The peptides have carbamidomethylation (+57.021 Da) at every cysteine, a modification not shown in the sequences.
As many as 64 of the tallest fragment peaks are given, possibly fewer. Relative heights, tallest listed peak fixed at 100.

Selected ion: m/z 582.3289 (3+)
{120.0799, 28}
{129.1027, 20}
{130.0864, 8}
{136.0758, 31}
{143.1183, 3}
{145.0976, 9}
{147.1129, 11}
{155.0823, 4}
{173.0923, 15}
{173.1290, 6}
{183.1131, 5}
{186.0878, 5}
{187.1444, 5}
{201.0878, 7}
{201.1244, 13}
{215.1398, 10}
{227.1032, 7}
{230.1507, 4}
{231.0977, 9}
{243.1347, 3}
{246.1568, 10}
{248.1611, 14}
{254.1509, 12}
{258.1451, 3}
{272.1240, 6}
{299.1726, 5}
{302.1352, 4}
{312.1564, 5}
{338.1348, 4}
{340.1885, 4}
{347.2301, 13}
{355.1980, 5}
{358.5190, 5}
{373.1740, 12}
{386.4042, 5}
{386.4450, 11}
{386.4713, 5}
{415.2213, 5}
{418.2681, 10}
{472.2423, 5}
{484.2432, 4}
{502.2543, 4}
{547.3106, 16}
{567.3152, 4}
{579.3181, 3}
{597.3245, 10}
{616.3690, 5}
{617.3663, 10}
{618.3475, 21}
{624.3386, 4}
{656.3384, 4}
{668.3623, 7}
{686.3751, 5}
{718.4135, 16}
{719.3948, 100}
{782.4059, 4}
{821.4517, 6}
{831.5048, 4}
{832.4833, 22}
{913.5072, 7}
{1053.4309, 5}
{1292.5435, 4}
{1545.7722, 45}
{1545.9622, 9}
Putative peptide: ATVTELANLITAQ(+0.98)AVTK
Reliability: 0.99
Elemental formula: C76H133N19O27; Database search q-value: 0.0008; Stretches of unproven order: A1-T2, V3-E5, L6-A7, N8-L9
Assignments:
y1-18: 129.1027
y1-17: 130.0864
a2: 145.0976
y1: 147.1129
b2-18: 155.0823
b2: 173.0923
internal-AN: 186.0878
internal-IT-28: 187.1444
internal-AQ(+0.98): 201.0878
y4-17^2: 201.1244
internal-IT: 215.1398
y2-18: 230.1507
internal-TE: 231.0977
internal-EL: 243.1347
y2: 248.1611
b3-18: 254.1509
internal-AQ(+0.98)A: 272.1240
internal-LAN: 299.1726
internal-TAQ(+0.98): 302.1352
y3: 347.2301
b4-18: 355.1980
internal-TAQ(+0.98)A: 373.1740
internal-TELA: 415.2213
y4: 418.2681
b5-18: 484.2432
b5: 502.2543
y5: 547.3106
b6-18: 597.3245
y6: 618.3475
b7-18: 668.3623
b7: 686.3751
y7: 719.3948
b8-18: 782.4059
y8: 832.4833
b9: 913.5072

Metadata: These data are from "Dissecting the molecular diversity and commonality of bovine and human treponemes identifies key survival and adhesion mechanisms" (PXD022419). Recorded for this sample: organism: Treponema phagedenis; material: cell pellet. The peptides come from proteins digested with trypsin. Run on Q Exactive.